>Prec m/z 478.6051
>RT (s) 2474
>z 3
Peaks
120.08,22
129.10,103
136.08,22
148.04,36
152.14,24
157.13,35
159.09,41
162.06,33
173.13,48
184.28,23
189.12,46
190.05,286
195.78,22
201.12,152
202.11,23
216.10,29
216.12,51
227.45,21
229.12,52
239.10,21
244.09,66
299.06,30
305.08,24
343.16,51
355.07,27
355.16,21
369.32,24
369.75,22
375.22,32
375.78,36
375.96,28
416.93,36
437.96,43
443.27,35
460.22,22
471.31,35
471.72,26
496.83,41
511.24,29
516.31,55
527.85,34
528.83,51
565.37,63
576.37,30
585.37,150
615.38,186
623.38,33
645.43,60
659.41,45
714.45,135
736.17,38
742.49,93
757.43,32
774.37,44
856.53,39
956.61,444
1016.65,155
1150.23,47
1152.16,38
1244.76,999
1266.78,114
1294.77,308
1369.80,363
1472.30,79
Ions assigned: {"y(2) +LG": 189.12, "y(6)": 645.43, "y(10)": 1016.65, "y(11)^2+ +L": 565.37, "y(12) +D": 1244.76, "b(1) +(+42.01)-M(+15.99)": 190.05, "b(2) +D": 305.08, "b(12)-CH4SO": 1294.77, "a(1)": 162.06}
Candidates:
1. (+42.01)-M(+15.99)DLSGVKKKSLLG [90%]
PTMs: acetylation on the N-terminus and oxidation on M1; Elemental formula: C62H112N16O20S; Theoretical neutral mass: 1432.7960 Da; Error: -1.7 ppm; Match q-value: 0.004; From protein: RNA-binding protein with serine-rich domain 1 (RNPS1, Q15287); Location: 1-13; Protein's organism: Homo sapiens; Precursor neutral mass: 1432.793 Da

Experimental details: The sample was taken from Homo sapiens. Experimental condition: strain: SU-DIPG38; material: cultured cells; health: diffuse intrinsic pontine glioma; medium: tumor stem medium; extract: HLA-A2 peptide pull-down (BB7.2); method: Q Exactive Plus, nanoLC-MS/MS DDA. Digestion enzyme: none used.